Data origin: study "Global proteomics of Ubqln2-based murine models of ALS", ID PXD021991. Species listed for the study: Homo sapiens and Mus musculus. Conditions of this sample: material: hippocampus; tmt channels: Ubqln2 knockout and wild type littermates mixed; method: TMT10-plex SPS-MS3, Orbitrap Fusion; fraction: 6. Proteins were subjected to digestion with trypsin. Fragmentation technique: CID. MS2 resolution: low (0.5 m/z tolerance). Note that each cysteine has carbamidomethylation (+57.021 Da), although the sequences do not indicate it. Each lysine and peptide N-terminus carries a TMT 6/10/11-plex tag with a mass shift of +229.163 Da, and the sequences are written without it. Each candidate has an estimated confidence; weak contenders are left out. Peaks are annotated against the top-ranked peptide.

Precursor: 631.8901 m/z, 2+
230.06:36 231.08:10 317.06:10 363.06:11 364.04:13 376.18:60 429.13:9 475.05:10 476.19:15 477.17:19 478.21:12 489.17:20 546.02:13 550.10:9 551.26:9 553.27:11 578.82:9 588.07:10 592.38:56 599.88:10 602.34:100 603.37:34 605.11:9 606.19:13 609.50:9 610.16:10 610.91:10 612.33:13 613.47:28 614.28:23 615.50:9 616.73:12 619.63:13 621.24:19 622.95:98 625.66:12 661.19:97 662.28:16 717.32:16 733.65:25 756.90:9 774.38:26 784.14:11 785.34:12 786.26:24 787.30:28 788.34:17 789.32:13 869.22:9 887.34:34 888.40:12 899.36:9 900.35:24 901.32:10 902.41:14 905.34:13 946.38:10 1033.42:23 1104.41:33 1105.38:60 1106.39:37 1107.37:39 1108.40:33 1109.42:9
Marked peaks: 317.06 (b1), 376.18 (y1), 489.17 (y2), 602.34 (y3), 603.37 (y3 isotope), 622.95 (p-H2O^2), 661.19 (b4), 662.28 (b4 isotope), 717.32 (y4), 774.38 (b5), 887.34 (b6), 888.40 (b6 isotope), 946.38 (y6)
Proposed sequence: STQDLIK (confidence 45%); alternatively STQDIIK (confidence 45%)
Mass alone cannot separate the I and L versions.